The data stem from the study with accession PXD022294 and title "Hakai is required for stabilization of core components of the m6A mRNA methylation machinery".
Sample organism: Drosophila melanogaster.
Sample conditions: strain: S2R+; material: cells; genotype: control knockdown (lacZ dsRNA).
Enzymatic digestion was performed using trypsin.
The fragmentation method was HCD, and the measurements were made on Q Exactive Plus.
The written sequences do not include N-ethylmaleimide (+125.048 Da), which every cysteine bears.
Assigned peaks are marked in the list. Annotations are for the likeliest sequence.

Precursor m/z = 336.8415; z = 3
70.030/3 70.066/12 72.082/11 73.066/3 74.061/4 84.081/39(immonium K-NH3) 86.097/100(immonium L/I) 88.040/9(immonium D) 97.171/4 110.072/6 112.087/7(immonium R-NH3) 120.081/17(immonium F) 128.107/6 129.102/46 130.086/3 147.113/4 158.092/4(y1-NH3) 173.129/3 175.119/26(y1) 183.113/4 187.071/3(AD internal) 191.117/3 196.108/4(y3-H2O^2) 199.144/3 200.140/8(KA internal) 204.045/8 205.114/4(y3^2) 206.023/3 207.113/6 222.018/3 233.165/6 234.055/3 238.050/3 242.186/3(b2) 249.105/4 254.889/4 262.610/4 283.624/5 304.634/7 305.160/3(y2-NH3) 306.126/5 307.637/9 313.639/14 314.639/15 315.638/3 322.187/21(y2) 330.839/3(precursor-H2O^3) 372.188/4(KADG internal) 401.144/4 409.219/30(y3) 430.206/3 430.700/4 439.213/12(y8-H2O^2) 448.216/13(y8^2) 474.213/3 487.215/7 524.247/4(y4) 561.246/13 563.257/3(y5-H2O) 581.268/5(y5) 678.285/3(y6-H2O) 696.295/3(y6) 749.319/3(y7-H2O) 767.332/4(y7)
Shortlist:
1) LKADGDSFR (secure, 99%)
Modifications: none
Elemental formula: C43H69N13O15
Intensity explained: 57%
Bonds covered: 8 of 8
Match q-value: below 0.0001
Protein: Dynein heavy chain, cytoplasmic (Dhc64C, P37276)
Protein positions: 676-684
Protein's organism: Drosophila melanogaster
Precursor neutral mass: 1007.503 Da
Order taken from the database: none